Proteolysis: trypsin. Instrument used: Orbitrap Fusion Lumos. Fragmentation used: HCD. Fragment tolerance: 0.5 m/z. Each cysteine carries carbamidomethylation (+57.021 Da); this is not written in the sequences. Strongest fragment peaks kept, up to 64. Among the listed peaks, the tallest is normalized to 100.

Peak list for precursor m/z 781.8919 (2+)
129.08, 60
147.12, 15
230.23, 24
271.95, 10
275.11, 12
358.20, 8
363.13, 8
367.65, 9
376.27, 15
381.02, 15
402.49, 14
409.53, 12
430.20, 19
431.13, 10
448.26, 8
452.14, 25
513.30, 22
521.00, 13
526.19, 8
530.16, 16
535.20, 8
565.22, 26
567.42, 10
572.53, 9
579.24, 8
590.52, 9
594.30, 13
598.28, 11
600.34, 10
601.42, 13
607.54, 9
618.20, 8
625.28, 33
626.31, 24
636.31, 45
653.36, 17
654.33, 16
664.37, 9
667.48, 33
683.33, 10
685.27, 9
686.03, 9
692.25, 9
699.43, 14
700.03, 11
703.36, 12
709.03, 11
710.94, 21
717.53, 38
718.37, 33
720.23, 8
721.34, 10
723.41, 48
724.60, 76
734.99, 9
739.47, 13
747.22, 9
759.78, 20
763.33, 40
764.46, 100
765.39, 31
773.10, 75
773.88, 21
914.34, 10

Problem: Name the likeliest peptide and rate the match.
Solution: DRGTPATAGSSGETKK - 99%

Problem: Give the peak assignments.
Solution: y1-H2O = 129.08; y1 = 147.12; b2 = 271.95; y2 = 275.11; y3-H2O = 358.20; y3 = 376.27; b4 = 430.20; y12²⁺ = 567.42; b6 = 598.28; b7 = 699.43; y15²⁺ = 724.60; precursor-H2O²⁺ = 773.10; b10 = 914.34